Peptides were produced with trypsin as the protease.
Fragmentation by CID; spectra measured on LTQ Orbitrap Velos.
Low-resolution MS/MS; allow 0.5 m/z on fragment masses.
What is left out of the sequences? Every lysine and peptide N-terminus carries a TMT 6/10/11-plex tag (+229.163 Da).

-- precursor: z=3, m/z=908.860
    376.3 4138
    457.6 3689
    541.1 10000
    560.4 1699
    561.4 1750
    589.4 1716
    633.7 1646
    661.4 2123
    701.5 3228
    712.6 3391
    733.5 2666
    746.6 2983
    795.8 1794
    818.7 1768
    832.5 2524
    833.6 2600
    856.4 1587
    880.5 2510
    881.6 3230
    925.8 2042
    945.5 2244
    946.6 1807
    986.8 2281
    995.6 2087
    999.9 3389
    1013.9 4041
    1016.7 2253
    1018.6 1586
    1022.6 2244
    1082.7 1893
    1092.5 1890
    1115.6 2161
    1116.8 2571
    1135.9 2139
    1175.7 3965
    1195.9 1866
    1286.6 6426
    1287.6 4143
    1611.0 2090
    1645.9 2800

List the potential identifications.
VQMIMLAVGEVEDSIFKK [0.99]

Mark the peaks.
376.3: y1
457.6: b2
541.1: y5(2+)
560.4: a3
701.5: b4
712.6: y8(2+)
733.5: y2
832.5: b5
880.5: y3
881.6: y12-H2O(2+)
945.5: b6
1016.7: b7
1115.6: b8
1195.9: y6